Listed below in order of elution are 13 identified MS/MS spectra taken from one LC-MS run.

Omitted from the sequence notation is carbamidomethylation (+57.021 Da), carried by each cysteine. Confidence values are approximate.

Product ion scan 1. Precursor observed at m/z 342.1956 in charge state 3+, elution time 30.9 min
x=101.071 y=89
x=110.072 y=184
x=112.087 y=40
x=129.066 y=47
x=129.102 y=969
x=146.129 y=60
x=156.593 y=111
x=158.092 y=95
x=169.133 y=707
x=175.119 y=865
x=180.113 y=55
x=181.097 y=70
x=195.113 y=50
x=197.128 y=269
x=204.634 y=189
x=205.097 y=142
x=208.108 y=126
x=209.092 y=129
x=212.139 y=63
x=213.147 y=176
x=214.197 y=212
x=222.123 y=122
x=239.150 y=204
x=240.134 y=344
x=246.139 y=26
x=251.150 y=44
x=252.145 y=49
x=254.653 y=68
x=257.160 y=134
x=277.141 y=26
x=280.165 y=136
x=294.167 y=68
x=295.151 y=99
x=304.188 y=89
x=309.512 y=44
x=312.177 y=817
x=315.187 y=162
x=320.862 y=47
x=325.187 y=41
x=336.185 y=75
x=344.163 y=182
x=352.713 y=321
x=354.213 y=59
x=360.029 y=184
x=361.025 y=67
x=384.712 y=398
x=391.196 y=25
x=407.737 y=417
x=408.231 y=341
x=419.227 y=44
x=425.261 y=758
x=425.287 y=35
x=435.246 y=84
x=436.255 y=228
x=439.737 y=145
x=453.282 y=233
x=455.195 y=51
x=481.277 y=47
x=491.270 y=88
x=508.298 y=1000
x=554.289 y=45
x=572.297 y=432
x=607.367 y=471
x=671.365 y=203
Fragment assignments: 175.119 [y1]; 312.177 [y2]; 156.593 [y2^2]; 425.261 [y3]; 572.297 [y4]; 671.365 [y5]; 336.185 [y5^2]; 384.712 [y6^2]; 257.160 [b2]; 354.213 [b3]; 453.282 [b4]; 158.092 [y1-17]; 294.167 [y2-18]; 295.151 [y2-17]; 408.231 [y3-17]; 508.298 [y4-64]; 554.289 [y4-18]; 607.367 [y5-64]; 304.188 [y5-64^2]; 352.713 [y6-64^2]; 239.150 [b2-18]; 240.134 [b2-17]; 436.255 [b4-17]; 425.287 [a4]; 320.862 [precursor-64^3]; 169.133 [int(PV-28)]; 197.128 [int(PV)]; 251.150 [int(IH)]; 325.187 [int(QPV)]; 344.163 [int(PVM(ox))]; 101.071 [imm Q]; 110.072 [imm H]; 112.087 [imm R-17]
Peptide matches:
* KQPVM(ox)IHR, 0.99
Chemical formula: C44H77N15O11S; Calculated monoisotopic mass: 1023.5648 Da; Mass error: +0.2 ppm; Order taken from the database: K1-Q2

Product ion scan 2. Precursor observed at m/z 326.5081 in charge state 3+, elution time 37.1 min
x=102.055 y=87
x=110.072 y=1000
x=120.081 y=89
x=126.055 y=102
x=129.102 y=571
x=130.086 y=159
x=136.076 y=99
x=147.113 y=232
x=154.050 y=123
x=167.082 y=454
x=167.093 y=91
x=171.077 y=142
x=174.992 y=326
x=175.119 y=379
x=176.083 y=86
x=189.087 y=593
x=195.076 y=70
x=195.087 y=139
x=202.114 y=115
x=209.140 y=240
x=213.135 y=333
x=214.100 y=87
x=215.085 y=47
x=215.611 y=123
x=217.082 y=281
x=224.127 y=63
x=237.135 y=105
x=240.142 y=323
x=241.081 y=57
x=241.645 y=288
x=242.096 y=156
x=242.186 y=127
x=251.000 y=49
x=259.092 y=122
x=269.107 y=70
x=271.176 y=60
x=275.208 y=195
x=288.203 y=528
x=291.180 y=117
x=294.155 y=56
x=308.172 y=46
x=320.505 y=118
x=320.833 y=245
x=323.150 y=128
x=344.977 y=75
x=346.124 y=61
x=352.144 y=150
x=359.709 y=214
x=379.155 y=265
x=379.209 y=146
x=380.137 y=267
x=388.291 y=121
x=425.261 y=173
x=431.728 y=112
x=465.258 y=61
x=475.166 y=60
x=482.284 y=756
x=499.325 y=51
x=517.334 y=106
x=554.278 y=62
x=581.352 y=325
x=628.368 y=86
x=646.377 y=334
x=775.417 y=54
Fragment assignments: 175.119 [y1]; 288.203 [y2]; 425.261 [y3]; 213.135 [y3^2]; 482.284 [y4]; 241.645 [y4^2]; 581.352 [y5]; 291.180 [y5^2]; 359.709 [y6^2]; 240.142 [y6^3]; 271.176 [y2-17]; 465.258 [y4-17]; 242.096 [b2-18]; 379.155 [b3-18]; 380.137 [b3-17]; 320.505 [precursor-18^3]; 320.833 [precursor-17^3]; 167.093 [int(GH-28)]; 195.087 [int(GH)]; 209.140 [int(HV-28)]; 237.135 [int(HV)]; 269.107 [int(MH)]; 294.155 [int(HVG)]; 308.172 [int(GHL)]; 110.072 [imm H]
Peptide matches:
* QMHVGHLR, 0.99
Chemical formula: C41H68N16O10S; Calculated monoisotopic mass: 976.5025 Da; Mass error: -0.0 ppm; Order taken from the database: Q1-M2

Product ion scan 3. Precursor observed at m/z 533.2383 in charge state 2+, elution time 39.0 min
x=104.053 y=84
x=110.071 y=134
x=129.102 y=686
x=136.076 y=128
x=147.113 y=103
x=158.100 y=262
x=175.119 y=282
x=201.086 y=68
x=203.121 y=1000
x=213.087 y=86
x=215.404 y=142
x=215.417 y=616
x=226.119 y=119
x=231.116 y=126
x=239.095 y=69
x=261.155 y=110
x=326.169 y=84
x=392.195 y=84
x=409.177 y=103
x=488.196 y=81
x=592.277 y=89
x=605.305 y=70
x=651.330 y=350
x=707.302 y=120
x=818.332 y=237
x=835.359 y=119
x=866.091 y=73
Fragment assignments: 147.113 [y1]; 261.155 [y2]; 392.195 [y3]; 592.277 [y5]; 707.302 [y6]; 835.359 [y7]; 231.116 [b2]; 129.102 [y1-18]; 818.332 [y7-17]; 409.177 [y7-18^2]; 203.121 [a2]; 201.086 [int(AE)]; 104.053 [imm M]
Peptide matches:
* MVQDAEMNK, 0.99
Chemical formula: C42H72N12O16S2; Calculated monoisotopic mass: 1064.4631 Da; Mass error: -1.0 ppm; Order taken from the database: M1-V2, A5-E6

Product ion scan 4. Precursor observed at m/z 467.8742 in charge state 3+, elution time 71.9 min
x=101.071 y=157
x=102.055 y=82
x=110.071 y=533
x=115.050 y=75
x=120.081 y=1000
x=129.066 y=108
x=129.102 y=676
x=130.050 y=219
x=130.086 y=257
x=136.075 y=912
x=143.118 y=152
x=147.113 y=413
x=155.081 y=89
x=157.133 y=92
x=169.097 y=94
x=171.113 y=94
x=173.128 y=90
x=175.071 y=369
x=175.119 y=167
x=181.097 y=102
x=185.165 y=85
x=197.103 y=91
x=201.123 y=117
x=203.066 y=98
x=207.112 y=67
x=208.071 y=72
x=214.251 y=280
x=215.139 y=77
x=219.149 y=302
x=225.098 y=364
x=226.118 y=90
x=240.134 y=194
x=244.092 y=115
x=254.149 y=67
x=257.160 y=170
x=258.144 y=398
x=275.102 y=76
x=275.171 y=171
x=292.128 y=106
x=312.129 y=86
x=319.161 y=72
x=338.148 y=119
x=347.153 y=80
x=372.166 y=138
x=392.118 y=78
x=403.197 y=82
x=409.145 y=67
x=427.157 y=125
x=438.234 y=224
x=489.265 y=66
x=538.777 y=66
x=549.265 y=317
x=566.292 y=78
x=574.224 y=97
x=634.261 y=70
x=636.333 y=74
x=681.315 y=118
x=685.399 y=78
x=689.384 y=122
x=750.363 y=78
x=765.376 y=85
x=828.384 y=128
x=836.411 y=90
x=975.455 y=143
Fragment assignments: 147.113 [y1]; 275.171 [y2]; 438.234 [y3]; 566.292 [y4]; 681.315 [y5]; 828.384 [y6]; 975.455 [y7]; 203.066 [b2]; 427.157 [b4]; 574.224 [b5]; 129.102 [y1-18]; 130.086 [y1-17]; 257.160 [y2-18]; 258.144 [y2-17]; 549.265 [y4-17]; 409.145 [b4-18]; 175.071 [a2]; 197.103 [int(SH-28)]; 225.098 [int(SH)]; 244.092 [int(DQ)]; 292.128 [int(QY)]; 312.129 [int(SSH)]; 372.166 [int(SHF)]; 101.071 [imm Q]; 110.071 [imm H]; 120.081 [imm F]; 136.075 [imm Y]
Peptide matches:
* DSSHFFDQYQK, 0.99
Chemical formula: C63H84N16O21; Calculated monoisotopic mass: 1400.5997 Da; Mass error: +0.8 ppm; Order taken from the database: D1-S2, S3-H4

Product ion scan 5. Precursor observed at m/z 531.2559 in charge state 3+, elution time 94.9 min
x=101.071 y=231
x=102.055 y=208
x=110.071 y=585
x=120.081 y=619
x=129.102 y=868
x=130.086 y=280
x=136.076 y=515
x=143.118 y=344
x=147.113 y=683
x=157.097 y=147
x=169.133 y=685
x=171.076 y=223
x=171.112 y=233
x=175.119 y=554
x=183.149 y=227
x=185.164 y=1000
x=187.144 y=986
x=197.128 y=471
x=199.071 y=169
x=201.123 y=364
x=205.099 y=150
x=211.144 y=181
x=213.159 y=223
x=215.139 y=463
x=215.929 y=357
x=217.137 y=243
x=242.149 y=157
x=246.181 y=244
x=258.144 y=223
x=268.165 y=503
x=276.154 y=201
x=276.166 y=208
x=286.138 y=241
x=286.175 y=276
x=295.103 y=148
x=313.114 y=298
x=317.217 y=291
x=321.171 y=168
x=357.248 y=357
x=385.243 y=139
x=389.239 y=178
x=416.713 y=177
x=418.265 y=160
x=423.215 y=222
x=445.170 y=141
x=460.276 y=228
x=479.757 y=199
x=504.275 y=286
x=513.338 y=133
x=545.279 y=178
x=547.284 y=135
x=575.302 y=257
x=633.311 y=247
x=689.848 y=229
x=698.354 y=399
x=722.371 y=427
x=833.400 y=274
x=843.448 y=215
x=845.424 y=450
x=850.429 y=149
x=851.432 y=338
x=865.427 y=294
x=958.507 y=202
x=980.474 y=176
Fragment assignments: 175.119 [y1]; 276.166 [y2]; 504.275 [y4]; 321.171 [y5^2]; 698.354 [y6]; 845.424 [y7]; 423.215 [y7^2]; 958.507 [y8]; 479.757 [y8^2]; 545.279 [y9^2]; 199.071 [b2-18]; 313.114 [b3-18]; 102.055 [a1]; 110.071 [imm H]; 120.081 [imm F]
Peptide matches:
* ESNATMLFGHVETR, 0.99
Chemical formula: C67H106N20O23S; Calculated monoisotopic mass: 1590.7460 Da; Mass error: -0.1 ppm; Order taken from the database: E1-T5, V11-E12

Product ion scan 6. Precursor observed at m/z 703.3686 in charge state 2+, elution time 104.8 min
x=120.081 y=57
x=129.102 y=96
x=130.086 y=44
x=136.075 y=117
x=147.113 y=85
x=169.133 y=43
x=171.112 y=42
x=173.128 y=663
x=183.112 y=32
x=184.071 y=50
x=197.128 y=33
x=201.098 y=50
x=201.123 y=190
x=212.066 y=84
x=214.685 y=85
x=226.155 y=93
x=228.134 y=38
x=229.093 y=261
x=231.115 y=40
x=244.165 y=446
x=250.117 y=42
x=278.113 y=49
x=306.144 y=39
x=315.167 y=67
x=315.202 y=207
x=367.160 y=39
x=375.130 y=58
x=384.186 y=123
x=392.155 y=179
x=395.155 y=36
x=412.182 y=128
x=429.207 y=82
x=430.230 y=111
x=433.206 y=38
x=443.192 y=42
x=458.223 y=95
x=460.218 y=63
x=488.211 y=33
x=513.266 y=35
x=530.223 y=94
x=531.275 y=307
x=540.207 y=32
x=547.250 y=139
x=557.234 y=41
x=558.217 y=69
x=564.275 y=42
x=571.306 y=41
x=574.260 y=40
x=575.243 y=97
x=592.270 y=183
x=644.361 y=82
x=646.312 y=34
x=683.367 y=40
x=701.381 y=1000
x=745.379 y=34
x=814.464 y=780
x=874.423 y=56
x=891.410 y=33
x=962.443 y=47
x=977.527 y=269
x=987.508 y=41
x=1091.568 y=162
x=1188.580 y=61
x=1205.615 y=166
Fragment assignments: 147.113 [y1]; 244.165 [y2]; 315.202 [y3]; 430.230 [y4]; 531.275 [y5]; 644.361 [y6]; 701.381 [y7]; 814.464 [y8]; 977.527 [y9]; 1091.568 [y10]; 1205.615 [y11]; 201.123 [b2]; 315.167 [b3]; 429.207 [b4]; 592.270 [b5]; 129.102 [y1-18]; 130.086 [y1-17]; 226.155 [y2-18]; 513.266 [y5-18]; 683.367 [y7-18]; 1188.580 [y11-17]; 183.112 [b2-18]; 412.182 [b4-17]; 574.260 [b5-18]; 575.243 [b5-17]; 173.128 [a2]; 564.275 [a5]; 171.112 [int(IG)]; 201.098 [int(NN-28)]; 228.134 [int(LN)]; 229.093 [int(NN)]; 250.117 [int(NY-28)]; 278.113 [int(NY)]; 392.155 [int(NNY)]; 136.075 [imm Y]
Peptide matches:
* SLNNYIGITDAPK, 0.99
Chemical formula: C62H100N16O21; Calculated monoisotopic mass: 1404.7249 Da; Mass error: -1.6 ppm; Order taken from the database: S1-L2

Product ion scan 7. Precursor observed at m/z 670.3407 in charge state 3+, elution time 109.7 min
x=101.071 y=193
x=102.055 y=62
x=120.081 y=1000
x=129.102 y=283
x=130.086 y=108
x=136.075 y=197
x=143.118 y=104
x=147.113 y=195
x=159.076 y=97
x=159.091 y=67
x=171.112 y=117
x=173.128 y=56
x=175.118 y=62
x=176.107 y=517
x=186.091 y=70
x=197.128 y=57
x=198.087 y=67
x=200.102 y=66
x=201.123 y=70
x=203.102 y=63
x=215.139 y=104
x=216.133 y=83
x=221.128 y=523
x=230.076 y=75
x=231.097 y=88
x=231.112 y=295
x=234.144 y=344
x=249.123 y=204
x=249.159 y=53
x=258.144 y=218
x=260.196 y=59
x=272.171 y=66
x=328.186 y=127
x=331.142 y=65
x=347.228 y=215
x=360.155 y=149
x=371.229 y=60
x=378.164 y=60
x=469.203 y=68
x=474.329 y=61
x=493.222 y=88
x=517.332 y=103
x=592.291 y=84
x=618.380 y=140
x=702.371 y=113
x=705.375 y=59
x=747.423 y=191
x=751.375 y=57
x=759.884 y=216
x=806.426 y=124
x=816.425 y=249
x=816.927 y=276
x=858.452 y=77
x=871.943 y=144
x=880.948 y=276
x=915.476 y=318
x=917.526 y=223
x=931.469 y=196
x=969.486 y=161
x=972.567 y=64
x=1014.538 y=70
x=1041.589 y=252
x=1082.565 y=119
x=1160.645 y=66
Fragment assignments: 147.113 [y1]; 234.144 [y2]; 347.228 [y3]; 517.332 [y5]; 618.380 [y6]; 747.423 [y7]; 917.526 [y9]; 1160.645 [y11]; 702.371 [y13^2]; 759.884 [y14^2]; 816.425 [y15^2]; 880.948 [y16^2]; 931.469 [y17^2]; 249.123 [b2]; 378.164 [b3]; 129.102 [y1-18]; 130.086 [y1-17]; 216.133 [y2-18]; 751.375 [y14-17^2]; 871.943 [y16-18^2]; 231.112 [b2-18]; 360.155 [b3-18]; 221.128 [a2]; 143.118 [int(GI-28)]; 159.076 [int(TG)]; 171.112 [int(GI)]; 173.128 [int(LS-28)]; 201.123 [int(LS)]; 203.102 [int(TE-28)]; 230.076 [int(DN)]; 231.097 [int(TE)]; 371.229 [int(GILS)]; 102.055 [imm E]; 120.081 [imm F]; 816.927 [y15^2 M+1]
Peptide matches:
* FTELDNEDKGIETGILSK, 0.99
Chemical formula: C87H141N21O33; Calculated monoisotopic mass: 2008.0001 Da; Mass error: +0.1 ppm; Order taken from the database: N6-E7, D8-K9, G10-I11, G14-I15

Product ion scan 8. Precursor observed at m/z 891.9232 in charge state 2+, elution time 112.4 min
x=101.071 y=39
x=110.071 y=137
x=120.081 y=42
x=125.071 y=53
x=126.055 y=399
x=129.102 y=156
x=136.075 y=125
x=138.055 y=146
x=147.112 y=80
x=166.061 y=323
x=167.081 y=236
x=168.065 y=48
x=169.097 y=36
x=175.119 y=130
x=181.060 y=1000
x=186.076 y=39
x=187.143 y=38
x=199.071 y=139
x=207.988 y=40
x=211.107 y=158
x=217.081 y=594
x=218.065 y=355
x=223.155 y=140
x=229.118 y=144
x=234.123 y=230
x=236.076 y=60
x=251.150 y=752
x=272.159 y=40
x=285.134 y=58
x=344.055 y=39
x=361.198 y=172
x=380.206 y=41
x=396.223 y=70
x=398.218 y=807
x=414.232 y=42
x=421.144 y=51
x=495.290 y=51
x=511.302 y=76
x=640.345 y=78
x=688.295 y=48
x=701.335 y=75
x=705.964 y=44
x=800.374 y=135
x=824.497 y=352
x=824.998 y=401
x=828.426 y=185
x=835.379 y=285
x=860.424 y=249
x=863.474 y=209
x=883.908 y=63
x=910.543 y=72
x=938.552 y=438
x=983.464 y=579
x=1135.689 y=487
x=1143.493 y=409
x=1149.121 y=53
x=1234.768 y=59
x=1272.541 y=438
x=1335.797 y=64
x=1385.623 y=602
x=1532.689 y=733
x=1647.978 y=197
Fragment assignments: 175.119 [y1]; 361.198 [y2]; 701.335 [y6]; 983.464 [y9]; 1143.493 [y10]; 1272.541 [y11]; 1385.623 [y12]; 1532.689 [y13]; 835.379 [y14^2]; 251.150 [b2]; 398.218 [b3]; 511.302 [b4]; 640.345 [b5]; 800.374 [b6]; 380.206 [b3-18]; 223.155 [a2]; 169.097 [int(PA)]; 285.134 [int(HF)]; 110.071 [imm H]; 120.081 [imm F]
Peptide matches:
* IHFLECPANGGPEWR, 0.99
Chemical formula: C80H115N23O22S; Calculated monoisotopic mass: 1781.8308 Da; Mass error: +0.6 ppm; Order taken from the database: P7-N9, G10-E13

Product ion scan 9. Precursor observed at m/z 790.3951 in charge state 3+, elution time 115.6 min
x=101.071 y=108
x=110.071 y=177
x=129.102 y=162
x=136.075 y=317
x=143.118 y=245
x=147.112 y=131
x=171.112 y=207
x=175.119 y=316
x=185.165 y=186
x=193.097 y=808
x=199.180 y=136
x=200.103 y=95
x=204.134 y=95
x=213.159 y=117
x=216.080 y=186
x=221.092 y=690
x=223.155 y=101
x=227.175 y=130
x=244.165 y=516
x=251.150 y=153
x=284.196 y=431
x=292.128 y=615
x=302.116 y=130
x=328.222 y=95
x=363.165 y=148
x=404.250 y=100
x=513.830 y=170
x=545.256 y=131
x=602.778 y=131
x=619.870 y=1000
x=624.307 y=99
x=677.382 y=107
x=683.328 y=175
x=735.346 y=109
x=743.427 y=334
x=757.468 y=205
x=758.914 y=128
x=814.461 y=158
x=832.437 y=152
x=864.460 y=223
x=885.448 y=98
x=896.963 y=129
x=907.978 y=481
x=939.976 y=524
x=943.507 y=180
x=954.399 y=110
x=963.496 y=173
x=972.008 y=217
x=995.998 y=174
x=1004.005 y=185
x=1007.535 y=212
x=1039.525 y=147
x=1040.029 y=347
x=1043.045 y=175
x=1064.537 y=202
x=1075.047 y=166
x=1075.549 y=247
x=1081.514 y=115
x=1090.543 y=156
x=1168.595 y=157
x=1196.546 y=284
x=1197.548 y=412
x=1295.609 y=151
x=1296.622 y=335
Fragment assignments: 175.119 [y1]; 757.468 [y6]; 513.830 [y8^2]; 619.870 [y10^2]; 677.382 [y11^2]; 758.914 [y12^2]; 1075.047 [y18^2]; 221.092 [b2]; 193.097 [a2]; 101.071 [imm Q]; 136.075 [imm Y]; 1075.549 [y18^2 M+1]
Peptide matches:
* GYGTQSQMYDPDRIPFPLKR, 0.90
Chemical formula: C106H161N29O31S; Calculated monoisotopic mass: 2368.1634 Da; Mass error: +0.0 ppm; Order taken from the database: G1-Y2, G3-M8, P11-D12, R13-I14, P15-K19

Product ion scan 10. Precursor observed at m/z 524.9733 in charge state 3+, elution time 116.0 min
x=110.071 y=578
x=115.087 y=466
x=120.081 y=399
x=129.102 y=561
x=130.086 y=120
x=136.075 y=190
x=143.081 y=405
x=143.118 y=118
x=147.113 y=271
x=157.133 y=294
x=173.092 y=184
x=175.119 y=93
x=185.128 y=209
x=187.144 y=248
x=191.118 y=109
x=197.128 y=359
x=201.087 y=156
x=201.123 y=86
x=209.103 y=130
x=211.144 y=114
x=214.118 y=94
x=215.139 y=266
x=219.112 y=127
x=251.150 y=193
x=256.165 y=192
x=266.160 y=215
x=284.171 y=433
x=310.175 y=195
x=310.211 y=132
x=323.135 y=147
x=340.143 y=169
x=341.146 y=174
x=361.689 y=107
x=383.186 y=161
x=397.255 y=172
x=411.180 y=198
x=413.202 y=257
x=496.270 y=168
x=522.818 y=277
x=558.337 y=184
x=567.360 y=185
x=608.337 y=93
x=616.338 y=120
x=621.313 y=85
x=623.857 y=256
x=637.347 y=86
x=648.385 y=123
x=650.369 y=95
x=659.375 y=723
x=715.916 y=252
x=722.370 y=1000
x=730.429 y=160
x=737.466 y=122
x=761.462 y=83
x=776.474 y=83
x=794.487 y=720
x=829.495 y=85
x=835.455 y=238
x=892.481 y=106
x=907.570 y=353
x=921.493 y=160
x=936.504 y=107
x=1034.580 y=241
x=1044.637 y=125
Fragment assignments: 147.113 [y1]; 284.171 [y2]; 397.255 [y3]; 567.360 [y5]; 737.466 [y7]; 794.487 [y8]; 907.570 [y9]; 1044.637 [y10]; 522.818 [y10^2]; 558.337 [y11^2]; 623.857 [y12^2]; 659.375 [y13^2]; 715.916 [y14^2]; 143.081 [b2]; 256.165 [b3]; 129.102 [y1-18]; 130.086 [y1-17]; 266.160 [y2-18]; 115.087 [a2]; 157.133 [int(AI-28)]; 185.128 [int(AI)]; 209.103 [int(AH)]; 251.150 [int(HL)]; 340.143 [int(MAH)]; 411.180 [int(AMAH)]; 110.071 [imm H]
Peptide matches:
* AAIAMAHLGGIGIIHK, 0.99
Chemical formula: C71H121N21O17S; Calculated monoisotopic mass: 1571.8970 Da; Mass error: +0.7 ppm; Order taken from the database: G10-I11, G12-I13

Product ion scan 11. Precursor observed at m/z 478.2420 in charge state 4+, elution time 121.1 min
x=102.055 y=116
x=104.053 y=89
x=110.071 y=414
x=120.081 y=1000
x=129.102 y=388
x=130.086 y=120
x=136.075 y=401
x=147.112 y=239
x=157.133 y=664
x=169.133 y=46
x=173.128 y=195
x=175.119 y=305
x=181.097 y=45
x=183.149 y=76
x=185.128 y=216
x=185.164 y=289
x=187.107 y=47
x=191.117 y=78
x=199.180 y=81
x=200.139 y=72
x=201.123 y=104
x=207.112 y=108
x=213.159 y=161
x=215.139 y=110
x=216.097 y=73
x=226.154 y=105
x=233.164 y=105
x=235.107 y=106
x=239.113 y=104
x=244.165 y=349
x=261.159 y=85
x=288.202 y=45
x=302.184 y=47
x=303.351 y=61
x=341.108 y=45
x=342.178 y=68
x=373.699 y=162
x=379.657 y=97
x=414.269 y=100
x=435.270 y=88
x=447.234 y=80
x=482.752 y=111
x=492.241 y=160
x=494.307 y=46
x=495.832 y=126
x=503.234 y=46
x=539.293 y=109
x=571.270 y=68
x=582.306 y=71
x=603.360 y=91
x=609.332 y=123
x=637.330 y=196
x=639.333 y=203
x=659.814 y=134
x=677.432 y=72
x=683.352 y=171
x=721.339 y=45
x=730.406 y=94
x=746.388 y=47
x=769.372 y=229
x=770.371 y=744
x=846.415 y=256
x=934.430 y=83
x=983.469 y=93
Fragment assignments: 147.112 [y1]; 244.165 [y2]; 191.117 [y3^2]; 494.307 [y4]; 609.332 [y5]; 746.388 [y6]; 373.699 [y6^2]; 447.234 [y7^2]; 482.752 [y8^2]; 539.293 [y9^2]; 213.159 [b2]; 571.270 [b5]; 129.102 [y1-18]; 130.086 [y1-17]; 226.154 [y2-18]; 185.164 [a2]; 503.234 [int(HDLH)]; 102.055 [imm E]; 110.071 [imm H]; 120.081 [imm F]
Peptide matches:
* VLENDDFIAFHDLHPK, 0.99
Chemical formula: C88H128N22O26; Calculated monoisotopic mass: 1908.9370 Da; Mass error: +1.0 ppm; Order taken from the database: V1-L2, E3-D5, D6-F7

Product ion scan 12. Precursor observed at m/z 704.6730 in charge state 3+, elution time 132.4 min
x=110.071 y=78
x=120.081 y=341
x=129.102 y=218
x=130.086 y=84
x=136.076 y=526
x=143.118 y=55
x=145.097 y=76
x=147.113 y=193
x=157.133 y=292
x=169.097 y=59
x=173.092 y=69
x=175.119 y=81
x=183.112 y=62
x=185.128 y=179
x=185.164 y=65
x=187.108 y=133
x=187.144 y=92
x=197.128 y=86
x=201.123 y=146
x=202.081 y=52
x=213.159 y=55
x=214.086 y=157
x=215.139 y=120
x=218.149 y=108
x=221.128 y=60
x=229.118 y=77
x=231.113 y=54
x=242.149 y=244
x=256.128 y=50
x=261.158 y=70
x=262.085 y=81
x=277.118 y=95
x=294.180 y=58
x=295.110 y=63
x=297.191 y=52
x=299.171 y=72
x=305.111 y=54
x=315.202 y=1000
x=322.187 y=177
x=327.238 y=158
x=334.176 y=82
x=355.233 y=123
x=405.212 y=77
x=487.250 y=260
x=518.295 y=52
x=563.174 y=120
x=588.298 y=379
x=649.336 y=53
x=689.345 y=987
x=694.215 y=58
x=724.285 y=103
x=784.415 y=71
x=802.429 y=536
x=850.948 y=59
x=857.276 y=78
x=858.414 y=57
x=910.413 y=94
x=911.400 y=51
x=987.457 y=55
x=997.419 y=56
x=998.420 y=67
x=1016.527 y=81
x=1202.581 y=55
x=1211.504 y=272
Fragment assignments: 147.113 [y1]; 218.149 [y2]; 315.202 [y3]; 487.250 [y5]; 588.298 [y6]; 689.345 [y7]; 802.429 [y8]; 1016.527 [y10]; 1202.581 [y12]; 185.128 [b2]; 242.149 [b3]; 355.233 [b4]; 518.295 [b5]; 649.336 [b6]; 910.413 [b8]; 1211.504 [b11]; 129.102 [y1-18]; 130.086 [y1-17]; 201.123 [y2-17]; 297.191 [y3-18]; 784.415 [y8-18]; 157.133 [a2]; 327.238 [a4]; 169.097 [int(PA)]; 185.164 [int(VL-28)]; 187.144 [int(LT-28)]; 197.128 [int(LT-18)]; 213.159 [int(VL)]; 215.139 [int(LT)]; 262.085 [int(NM(ox))]; 295.110 [int(YM)]; 334.176 [int(GLY)]; 136.076 [imm Y]
Peptide matches:
* ALGLYMNM(ox)ADDVLTTGDPAK, 0.90
* ALGLYM(ox)NMADDVLTTGDPAK, 0.05
The peaks do not settle the modification site.
Chemical formula: C90H146N22O32S2; Calculated monoisotopic mass: 2110.9915 Da; Mass error: +2.7 ppm; Order taken from the database: A1-L2, N7-M8, A9-D10, G16-D17

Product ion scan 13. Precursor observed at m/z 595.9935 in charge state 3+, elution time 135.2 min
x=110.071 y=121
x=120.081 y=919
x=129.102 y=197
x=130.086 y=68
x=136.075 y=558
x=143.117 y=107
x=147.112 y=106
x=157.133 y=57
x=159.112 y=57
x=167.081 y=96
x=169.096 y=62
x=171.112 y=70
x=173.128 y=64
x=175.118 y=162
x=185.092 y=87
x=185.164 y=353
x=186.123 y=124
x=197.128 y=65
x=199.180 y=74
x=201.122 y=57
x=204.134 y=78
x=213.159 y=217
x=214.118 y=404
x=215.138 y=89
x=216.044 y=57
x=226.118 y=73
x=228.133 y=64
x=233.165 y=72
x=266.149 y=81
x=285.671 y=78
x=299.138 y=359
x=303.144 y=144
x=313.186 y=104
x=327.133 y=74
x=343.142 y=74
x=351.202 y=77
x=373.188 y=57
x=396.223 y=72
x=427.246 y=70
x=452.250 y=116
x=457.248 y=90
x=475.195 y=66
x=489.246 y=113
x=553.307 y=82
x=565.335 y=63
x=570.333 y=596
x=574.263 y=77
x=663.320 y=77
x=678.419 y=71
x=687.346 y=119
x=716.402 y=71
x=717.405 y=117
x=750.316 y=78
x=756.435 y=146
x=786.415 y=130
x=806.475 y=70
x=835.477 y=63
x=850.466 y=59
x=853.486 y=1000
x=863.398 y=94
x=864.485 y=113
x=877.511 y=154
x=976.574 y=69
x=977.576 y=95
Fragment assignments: 175.118 [y1]; 570.333 [y5]; 285.671 [y5^2]; 756.435 [y7]; 853.486 [y8]; 427.246 [y8^2]; 213.159 [b2]; 373.188 [b3]; 687.346 [b6]; 786.415 [b7]; 553.307 [y5-17]; 835.477 [y8-18]; 185.164 [a2]; 143.117 [int(AV-28)]; 167.081 [int(PS-18)]; 171.112 [int(AV)]; 173.128 [int(SI-28)]; 185.092 [int(PS)]; 186.123 [int(NV-28)]; 197.128 [int(VP)]; 201.122 [int(SI)]; 214.118 [int(NV)]; 226.118 [int(PQ)]; 228.133 [int(IN)]; 396.223 [int(VPQA)]; 475.195 [int(CSIN)]; 120.081 [imm F]
Peptide matches:
* VICSINVFPSVPQAVR, 0.99
Chemical formula: C80H132N22O22S; Calculated monoisotopic mass: 1784.9607 Da; Mass error: -1.1 ppm; Order taken from the database: V1-I2, S4-N6, S10-V11, P12-V15

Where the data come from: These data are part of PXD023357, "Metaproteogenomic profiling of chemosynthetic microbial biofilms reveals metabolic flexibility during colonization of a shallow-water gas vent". The sample: organism: microbial mat metagenome (Epsilon- and Gammaproteobacteria); material: filamentous microbial biofilm; setting: shallow-water marine gas vent, about 3 m depth; extract: total protein, Laemmli buffer and urea, in-gel trypsin digest; method: label-free nanoLC-MS/MS, C18, Q Exactive HF, data-dependent acquisition. The enzyme used for digestion was trypsin.